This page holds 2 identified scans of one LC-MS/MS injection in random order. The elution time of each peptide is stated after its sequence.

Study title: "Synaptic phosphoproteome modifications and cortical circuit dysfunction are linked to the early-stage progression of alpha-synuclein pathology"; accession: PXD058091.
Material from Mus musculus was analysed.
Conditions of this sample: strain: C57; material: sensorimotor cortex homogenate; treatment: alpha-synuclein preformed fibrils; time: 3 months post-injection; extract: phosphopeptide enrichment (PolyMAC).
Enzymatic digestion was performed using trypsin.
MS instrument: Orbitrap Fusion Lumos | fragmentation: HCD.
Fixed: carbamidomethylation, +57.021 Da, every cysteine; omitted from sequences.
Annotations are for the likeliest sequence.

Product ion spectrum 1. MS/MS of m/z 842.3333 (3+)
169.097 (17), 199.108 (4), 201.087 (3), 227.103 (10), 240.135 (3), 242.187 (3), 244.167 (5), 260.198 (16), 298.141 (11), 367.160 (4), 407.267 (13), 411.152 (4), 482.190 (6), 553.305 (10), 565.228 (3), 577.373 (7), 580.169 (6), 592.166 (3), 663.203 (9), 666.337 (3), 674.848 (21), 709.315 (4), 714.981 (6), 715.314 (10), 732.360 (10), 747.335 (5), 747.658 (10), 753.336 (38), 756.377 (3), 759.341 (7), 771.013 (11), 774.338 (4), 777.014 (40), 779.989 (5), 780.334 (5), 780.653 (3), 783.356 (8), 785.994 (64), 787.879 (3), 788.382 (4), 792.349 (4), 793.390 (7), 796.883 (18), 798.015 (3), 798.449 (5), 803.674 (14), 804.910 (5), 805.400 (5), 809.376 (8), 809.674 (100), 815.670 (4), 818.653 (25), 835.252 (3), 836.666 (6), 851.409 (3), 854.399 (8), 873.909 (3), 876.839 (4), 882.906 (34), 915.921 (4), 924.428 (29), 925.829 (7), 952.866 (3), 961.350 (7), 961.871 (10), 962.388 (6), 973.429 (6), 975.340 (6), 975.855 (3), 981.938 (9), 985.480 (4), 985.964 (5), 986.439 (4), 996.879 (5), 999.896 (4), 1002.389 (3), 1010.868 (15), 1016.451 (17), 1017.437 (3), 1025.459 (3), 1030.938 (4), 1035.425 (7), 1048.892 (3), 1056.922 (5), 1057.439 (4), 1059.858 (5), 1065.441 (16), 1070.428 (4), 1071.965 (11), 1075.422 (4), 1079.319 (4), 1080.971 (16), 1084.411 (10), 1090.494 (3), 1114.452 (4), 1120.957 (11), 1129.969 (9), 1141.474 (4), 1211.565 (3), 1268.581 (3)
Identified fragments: 260.198 (y2 +LK), 407.267 (y3 +F), 577.373 (y5 +AV), 553.305 (y9++), 674.848 (y11++ +QD), 732.360 (y12++ +D), 796.883 (y13++ +E), 854.399 (y14++ +D), 882.906 (y15++ +G), 1030.938 (y17++ +DT(+79.97)), 818.653 (y20+++ +PES(+79.97)), 169.097 (b2 +AP), 298.141 (b3 +E), 580.169 (b5 +S(+79.97)D), 1059.858 (b18++), 242.187 (y2-H2O), 666.337 (y11-NH3++), 787.879 (y13-H2O++), 873.909 (y15-H2O++), 924.428 (y16-H3PO4++), 981.938 (y17-H3PO4++), 1065.441 (y18-H3PO4++), 1129.969 (y19-H3PO4++), 367.160 (b4-H3PO4), 482.190 (b5-H3PO4), 663.203 (b6-H3PO4), 835.252 (b8-H3PO4), 1079.319 (b10-H3PO4), 925.829 (b16-H3PO4++), 961.350 (b17-H3PO4++), 1010.868 (b18-H3PO4++), 1084.411 (b19-H3PO4++), 809.674 (p-H3PO4+++), 836.666 (p-NH3+++), 199.108 (PE-CO internal), 227.103 (PE internal), 788.382 (y13-H2O++ isotope)
Proposed peptides:
#1 APES(+79.97)DT(+79.97)GDEDQDQERDAVFLK	0.99
Recorded at 46.4 min

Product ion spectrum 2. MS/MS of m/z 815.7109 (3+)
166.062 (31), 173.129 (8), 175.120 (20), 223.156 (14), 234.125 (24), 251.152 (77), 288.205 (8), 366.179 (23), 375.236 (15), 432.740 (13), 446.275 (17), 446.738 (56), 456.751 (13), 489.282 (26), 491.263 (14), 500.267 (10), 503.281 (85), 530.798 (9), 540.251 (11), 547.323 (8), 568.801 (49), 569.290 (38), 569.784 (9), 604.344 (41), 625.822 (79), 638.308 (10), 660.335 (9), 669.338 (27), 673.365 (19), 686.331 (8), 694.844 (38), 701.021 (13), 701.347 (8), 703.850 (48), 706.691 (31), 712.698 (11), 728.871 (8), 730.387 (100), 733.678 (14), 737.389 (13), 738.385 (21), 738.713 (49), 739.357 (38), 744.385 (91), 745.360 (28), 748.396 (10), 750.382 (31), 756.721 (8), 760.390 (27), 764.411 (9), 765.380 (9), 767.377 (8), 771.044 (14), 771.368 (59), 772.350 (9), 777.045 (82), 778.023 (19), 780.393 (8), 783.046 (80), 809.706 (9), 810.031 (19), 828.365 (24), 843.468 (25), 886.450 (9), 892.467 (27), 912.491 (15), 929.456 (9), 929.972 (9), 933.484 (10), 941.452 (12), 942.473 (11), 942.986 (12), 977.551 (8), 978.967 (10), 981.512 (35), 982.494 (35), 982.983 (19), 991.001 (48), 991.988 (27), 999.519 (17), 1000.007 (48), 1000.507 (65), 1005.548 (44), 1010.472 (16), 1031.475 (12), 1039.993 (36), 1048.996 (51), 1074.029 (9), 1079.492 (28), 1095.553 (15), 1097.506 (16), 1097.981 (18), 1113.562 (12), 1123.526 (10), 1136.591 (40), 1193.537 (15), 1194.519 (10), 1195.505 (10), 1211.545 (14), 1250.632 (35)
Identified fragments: 175.120 (y1 +R), 288.205 (y2 +L), 375.236 (y3 +S), 446.275 (y4 +A), 547.323 (y5 +T), 604.344 (y6 +G), 828.365 (y8 +GS(+79.97)), 941.452 (y9 +L), 1097.981 (y19++), 251.152 (b2 +IH), 366.179 (b3 +D), 764.411 (b6 +LRE), 892.467 (b7 +Q), 446.738 (b7++), 1005.548 (b8 +L), 503.281 (b8++), 1136.591 (b9 +M), 568.801 (b9++), 1250.632 (b10 +N), 625.822 (b10++), 669.338 (b11++ +S), 673.365 (y7-H3PO4), 730.387 (y8-H3PO4), 843.468 (y9-H3PO4), 1010.472 (y10-H3PO4), 1097.506 (y11-H3PO4), 1211.545 (y12-H3PO4), 1031.475 (y18-H2O++), 1048.996 (y19-H3PO4++), 660.335 (b11-H2O++), 703.850 (b12-H3PO4++), 760.390 (b13-H3PO4++), 223.156 (a2), 977.551 (a8), 783.046 (p-H3PO4+++), 809.706 (p-H2O+++), 810.031 (p-NH3+++)
Proposed peptides:
#1 IHDLREQLMNSS(+79.97)LGS(+79.97)GTASLR	0.95
Recorded at 59.0 min